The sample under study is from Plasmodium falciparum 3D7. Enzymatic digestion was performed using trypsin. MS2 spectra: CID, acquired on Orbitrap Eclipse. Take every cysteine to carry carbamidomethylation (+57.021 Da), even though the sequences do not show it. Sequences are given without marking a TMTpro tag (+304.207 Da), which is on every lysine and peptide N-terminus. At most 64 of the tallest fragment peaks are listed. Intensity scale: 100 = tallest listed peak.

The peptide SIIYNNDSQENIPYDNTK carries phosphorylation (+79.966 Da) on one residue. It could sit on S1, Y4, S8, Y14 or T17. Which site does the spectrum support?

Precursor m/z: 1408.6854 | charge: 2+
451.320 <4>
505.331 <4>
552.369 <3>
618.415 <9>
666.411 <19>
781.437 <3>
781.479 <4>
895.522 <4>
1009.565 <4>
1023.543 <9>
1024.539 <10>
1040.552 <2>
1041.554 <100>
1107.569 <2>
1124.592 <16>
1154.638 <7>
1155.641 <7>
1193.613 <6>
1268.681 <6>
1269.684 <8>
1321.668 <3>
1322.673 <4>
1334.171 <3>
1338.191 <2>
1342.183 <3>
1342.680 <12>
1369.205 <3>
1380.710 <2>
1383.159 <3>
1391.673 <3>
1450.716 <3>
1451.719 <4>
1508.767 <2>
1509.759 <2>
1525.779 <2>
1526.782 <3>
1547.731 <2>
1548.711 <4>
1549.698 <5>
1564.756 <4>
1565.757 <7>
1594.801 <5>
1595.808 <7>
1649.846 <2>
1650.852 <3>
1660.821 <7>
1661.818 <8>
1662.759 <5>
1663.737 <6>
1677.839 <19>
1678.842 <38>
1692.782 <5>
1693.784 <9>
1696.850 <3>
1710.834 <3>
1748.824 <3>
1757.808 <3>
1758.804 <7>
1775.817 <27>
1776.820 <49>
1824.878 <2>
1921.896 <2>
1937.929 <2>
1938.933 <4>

The modified residue is S8: SIIYNNDS(+79.97)QENIPYDNTK. The assignment to S8 agrees with b5 at 895.522, b7 at 1124.592 and y11 at 1692.782, while the assignment to Y4 does not. A modification at S8 accounts for y6 at 1041.554, y7 at 1154.638 and b12 at 1775.817, whereas one at Y14 does not. b3 at 618.415, b7 at 1124.592 and y11 at 1692.782: consistent with S8, not with S1.

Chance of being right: 99%
Peak identities: 451.320 y1 +K; 552.369 y2 +T; 666.411 y3 +N; 781.437 y4 +D; 1041.554 y6 +PY; 1154.638 y7 +I; 1268.681 y8 +N; 1525.779 y10 +QE; 1692.782 y11 +S(+79.97); 505.331 b2 +SI; 618.415 b3 +I; 781.479 b4 +Y; 895.522 b5 +N; 1009.565 b6 +N; 1124.592 b7 +D; 1775.817 b12; 1023.543 y6-H2O; 1380.710 y9-NH3; 1508.767 y10-NH3; 1594.801 y11-H3PO4; 1107.569 b7-NH3; 1193.613 b8-H3PO4; 1321.668 b9-H3PO4; 1450.716 b10-H3PO4; 1564.756 b11-H3PO4; 1677.839 b12-H3PO4; 1757.808 b12-H2O; 1758.804 b12-NH3; 1024.539 y6-H2O M+1; 1155.641 y7 M+1; 1269.684 y8 M+1; 1322.673 b9-H3PO4 M+1; 1451.719 b10-H3PO4 M+1; 1509.759 y10-NH3 M+1; 1526.782 y10 M+1; 1565.757 b11-H3PO4 M+1; 1595.808 y11-H3PO4 M+1; 1678.842 b12-H3PO4 M+1; 1693.784 y11 M+1; 1776.820 b12 M+1